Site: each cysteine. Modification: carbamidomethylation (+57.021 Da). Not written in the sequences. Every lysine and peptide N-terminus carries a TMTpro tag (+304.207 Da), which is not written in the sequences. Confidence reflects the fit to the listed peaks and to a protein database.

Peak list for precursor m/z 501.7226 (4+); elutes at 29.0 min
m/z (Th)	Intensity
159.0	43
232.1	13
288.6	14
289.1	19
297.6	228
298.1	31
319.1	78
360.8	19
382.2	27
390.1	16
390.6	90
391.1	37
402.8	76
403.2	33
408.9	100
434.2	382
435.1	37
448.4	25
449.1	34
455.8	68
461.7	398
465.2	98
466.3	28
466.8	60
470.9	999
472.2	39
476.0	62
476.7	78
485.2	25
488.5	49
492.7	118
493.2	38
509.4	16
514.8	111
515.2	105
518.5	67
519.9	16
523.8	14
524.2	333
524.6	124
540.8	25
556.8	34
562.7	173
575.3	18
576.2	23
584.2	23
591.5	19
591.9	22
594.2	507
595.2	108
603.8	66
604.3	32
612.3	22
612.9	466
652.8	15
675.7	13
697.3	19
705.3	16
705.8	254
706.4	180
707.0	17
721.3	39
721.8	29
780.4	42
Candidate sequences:
  GSEGHHGNSGWCDSGR - 0.99
Mods: only the fixed ones | Chemical formula: C74[13C]7H119N27[15N]2O29S | Matched intensity: 62% | Backbone bonds with an ion: 6 of 15 | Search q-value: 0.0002 | Protein match: Secreted protein (KY5_0778c, A0A291Q2S8) | Taxon: Streptomyces formicae | Precursor neutral mass: 2002.861 Da | Residues the ladder does not order: G1-S2, E3-N8, S9-G10, S14-R16
Assigned peaks: 159.0: Imm-W, 297.6: y5(2+), 319.1: y3, 390.6: y6(2+), 408.9: b10(3+), 434.2: y4, 435.1: y4 isotope, 449.1: b2, 470.9: b11(3+), 524.2: b12(3+), 540.8: b8(2+), 562.7: b13(3+), 576.2: y5-H2O, 594.2: y5, 595.2: y5 isotope, 612.9: b10(2+), 705.8: b11(2+), 780.4: y6

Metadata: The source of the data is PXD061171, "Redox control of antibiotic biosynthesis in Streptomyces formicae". Sample source (organism): Streptomyces formicae. Digest: trypsin. Run on Orbitrap Eclipse, fragmented with CID. The fragment scans are low resolution (about ±0.5 m/z).